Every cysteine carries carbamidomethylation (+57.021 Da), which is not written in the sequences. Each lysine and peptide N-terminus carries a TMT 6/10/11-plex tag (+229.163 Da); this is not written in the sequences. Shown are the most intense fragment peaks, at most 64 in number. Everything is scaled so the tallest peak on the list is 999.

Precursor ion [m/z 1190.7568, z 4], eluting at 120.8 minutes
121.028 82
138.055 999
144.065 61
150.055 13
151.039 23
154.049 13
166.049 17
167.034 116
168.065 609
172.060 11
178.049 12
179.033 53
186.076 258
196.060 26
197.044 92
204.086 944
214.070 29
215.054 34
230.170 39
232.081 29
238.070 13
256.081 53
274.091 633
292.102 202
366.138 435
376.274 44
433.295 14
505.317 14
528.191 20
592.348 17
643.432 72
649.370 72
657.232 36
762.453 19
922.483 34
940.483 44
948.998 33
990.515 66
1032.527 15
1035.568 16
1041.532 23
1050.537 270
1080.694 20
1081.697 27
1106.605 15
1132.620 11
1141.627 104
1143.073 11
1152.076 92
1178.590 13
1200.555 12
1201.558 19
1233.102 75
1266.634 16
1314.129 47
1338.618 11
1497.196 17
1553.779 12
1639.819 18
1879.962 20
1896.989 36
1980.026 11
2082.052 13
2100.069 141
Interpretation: N(HexNAc5Hex6NeuAc3)SSLCALCIGSEK with an M+2 precursor - 90%
Mods: an N-glycan of composition HexNAc5Hex6NeuAc3 on N1
Elemental formula: C182[13C]8H315N27[15N]2O105S2
Calculated mass: 4756.9851 Da
Explained intensity: 82%
Bond coverage: 10 of 12
Neutral mass: 4758.998 Da (M+2 peak)
Peak labels:
mz,ion
376.274,y1+ +K
505.317,y2+ +E
592.348,y3+ +S
649.370,y4+ +G
762.453,y5+ +I
922.483,y6+ +C
1035.568,y7+ +L
1106.605,y8+ +A
1266.634,y9+ +C
1553.779,y12+ +SSL
138.055,oxonium HexNAc fragment
144.065,oxonium HexNAc fragment
168.065,oxonium HexNAc-2H2O
186.076,oxonium HexNAc-H2O
204.086,oxonium HexNAc
274.091,oxonium NeuAc-H2O
292.102,oxonium NeuAc
366.138,oxonium HexHexNAc
528.191,oxonium Hex2HexNAc
657.232,oxonium HexHexNAcNeuAc
948.998,Y0++
1050.537,Y1++
1152.076,Y2++
1233.102,Y3++
1314.129,Y4++
1896.989,Y0+
2100.069,Y1+
230.170,whole tag

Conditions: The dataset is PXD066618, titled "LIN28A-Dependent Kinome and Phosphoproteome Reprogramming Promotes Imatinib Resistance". Sample origin: Homo sapiens. Sample details: material: cells; medium: IMDM with GlutaMAX and 10% fetal bovine serum; extract: pSer/pThr phosphopeptides (Ti4+-IMAC). The enzyme used for digestion was trypsin. Note that the data were acquired on Q Exactive Plus with HCD fragmentation.